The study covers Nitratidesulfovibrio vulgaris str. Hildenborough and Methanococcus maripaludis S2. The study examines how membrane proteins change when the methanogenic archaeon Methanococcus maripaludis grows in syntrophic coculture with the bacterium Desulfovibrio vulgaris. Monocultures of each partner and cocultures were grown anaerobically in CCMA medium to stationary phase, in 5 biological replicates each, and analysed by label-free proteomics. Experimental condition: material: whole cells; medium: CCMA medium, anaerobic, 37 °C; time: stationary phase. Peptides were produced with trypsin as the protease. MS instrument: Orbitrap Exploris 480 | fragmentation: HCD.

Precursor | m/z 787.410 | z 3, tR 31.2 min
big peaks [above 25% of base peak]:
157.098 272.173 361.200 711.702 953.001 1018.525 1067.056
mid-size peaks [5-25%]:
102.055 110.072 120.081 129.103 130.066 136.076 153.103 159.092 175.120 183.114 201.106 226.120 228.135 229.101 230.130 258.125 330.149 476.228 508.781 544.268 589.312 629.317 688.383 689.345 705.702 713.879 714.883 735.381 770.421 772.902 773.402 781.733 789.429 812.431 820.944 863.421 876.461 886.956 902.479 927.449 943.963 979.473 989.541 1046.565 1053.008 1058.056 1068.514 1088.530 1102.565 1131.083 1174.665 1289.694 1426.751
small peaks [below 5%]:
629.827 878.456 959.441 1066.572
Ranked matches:
- VGAPMTYTIHDKGLSTVIDWR (high)
Modified residues: none
Molecular formula: C106H166N28O31S
Monoisotopic mass: 2359.1995 Da
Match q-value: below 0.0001
Organism: Methanococcus maripaludis
Assigned peaks: 110.072: Imm-H | 129.103: a(2) | 136.076: Imm-Y | 157.098: b(2) | 159.092: Imm-W | 175.120: y(1) | 201.106: internal-PM-CO | 226.120: internal-GAP | 228.135: b(3) | 229.101: internal-PM | 330.149: internal-PMT | 361.200: y(2) | 476.228: y(3) | 589.312: y(4) | 688.383: y(5) | 711.702: y(18)+++ | 713.879: y(12)++ | 735.381: y(19)+++ | 770.421: y(13)++ | 781.733: p-NH3+++ | 789.429: y(6) | 812.431: y(14)-NH3++ | 820.944: y(14)++ | 876.461: y(7) | 902.479: y(15)++ | 953.001: y(16)++ | 989.541: y(8) | 1018.525: y(17)++ | 1046.565: y(9) | 1067.056: y(18)++ | 1102.565: y(19)++ | 1131.083: y(20)++ | 1174.665: y(10) | 1289.694: y(11) | 1426.751: y(12)